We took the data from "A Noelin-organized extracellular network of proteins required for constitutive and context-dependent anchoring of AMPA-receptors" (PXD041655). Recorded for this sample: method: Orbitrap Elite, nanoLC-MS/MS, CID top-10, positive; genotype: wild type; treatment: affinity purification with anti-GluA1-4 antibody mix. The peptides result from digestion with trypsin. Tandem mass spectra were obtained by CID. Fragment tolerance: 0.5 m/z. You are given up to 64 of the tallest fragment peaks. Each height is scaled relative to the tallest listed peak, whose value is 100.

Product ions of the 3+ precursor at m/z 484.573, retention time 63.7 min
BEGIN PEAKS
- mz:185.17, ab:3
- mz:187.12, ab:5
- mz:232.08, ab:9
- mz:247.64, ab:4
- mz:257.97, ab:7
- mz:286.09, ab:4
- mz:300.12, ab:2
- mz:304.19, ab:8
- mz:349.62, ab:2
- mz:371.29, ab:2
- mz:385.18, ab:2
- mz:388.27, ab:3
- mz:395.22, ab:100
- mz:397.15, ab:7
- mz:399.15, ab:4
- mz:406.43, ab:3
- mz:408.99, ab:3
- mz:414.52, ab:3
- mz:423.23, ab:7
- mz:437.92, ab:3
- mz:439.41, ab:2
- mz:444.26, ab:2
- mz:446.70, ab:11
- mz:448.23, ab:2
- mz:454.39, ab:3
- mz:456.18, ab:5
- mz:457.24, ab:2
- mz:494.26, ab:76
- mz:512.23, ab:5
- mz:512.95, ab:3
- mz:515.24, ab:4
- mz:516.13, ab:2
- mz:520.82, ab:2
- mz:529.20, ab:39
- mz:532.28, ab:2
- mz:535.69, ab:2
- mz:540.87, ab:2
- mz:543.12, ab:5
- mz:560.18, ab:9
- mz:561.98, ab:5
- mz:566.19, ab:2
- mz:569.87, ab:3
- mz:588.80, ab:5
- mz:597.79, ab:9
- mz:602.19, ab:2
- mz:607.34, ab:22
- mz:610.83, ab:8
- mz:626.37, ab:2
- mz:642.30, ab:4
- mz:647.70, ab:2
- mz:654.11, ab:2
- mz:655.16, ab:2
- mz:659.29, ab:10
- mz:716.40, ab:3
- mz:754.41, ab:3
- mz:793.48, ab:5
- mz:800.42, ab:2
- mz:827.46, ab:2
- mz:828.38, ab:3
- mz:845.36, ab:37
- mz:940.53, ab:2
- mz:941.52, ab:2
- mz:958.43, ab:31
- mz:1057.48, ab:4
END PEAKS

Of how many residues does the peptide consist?
The peptide is 13 residues long.

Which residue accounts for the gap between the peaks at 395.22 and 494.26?
gap=99.04; residue=valine (V); residue mass=99.07

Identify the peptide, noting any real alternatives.
1. AWNGMVGELVYGR (99%)

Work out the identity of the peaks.
y2 232.08, y3 395.22, y4 494.26, y4++ 247.64, y5 607.34, y5++ 304.19, y7 793.48, y7++ 397.15, y8++ 446.70, y9++ 512.23, y11++ 597.79, b5 560.18, b6 659.29, b7 716.40, b8 845.36, b8++ 423.23, b9 958.43, b10 1057.48, b10++ 529.20, b11++ 610.83, b6-NH3 642.30

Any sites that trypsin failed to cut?
Missed sites: 0.

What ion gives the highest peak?
m/z 395.22 is identified as y3, representing the last 3 residues (YGR), charge 1+.

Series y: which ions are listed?
y2, y3, y4, y5, y7, y8, y9 and y11.